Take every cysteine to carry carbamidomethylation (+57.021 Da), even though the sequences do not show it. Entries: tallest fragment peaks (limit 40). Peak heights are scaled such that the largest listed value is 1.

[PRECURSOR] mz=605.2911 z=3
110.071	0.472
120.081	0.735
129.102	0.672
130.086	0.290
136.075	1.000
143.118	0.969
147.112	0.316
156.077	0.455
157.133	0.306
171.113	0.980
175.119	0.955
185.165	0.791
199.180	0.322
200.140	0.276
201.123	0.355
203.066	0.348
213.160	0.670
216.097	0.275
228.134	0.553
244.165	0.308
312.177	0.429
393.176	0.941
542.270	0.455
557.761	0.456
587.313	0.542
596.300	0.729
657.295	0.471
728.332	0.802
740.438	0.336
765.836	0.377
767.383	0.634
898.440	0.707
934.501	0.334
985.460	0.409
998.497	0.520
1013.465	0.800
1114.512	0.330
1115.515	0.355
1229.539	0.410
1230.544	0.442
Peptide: VAISDVDTDGLADTEHR
Estimated confidence: confident, 99%
Mods: none | Formula: C74H120N22O31 | Calculated mass: 1812.8490 Da | Precursor error: +1.4 ppm | Matched intensity: 47% | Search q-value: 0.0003 | Protein: Putative oxidoreductase SadH (Rv1245c, O50460) | Position in protein: 33-49 | Taxon: Mycobacterium tuberculosis
Peak assignments: 171.113 (b2) | 143.118 (a2) | 175.119 (y1) | 728.332 (y6) | 1013.465 (y9) | 898.440 (y8) | 110.071 (imm(H)) | 657.295 (y5) | 557.761 (y10^2) | 542.270 (y4) | 1230.544 (y11 13C) | 312.177 (y2) | 1229.539 (y11) | 765.836 (y14^2) | 201.123 (int(IS)) | 1115.515 (y10 13C) | 203.066 (int(SD)) | 1114.512 (y10)

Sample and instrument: The study's record names Homo sapiens and Mycobacterium tuberculosis H37Rv. Sample details: material: exhaled breath condensate; extract: total protein, trypsin digest. Digestion of the proteins employed trypsin. Spectra from Q Exactive HF-X.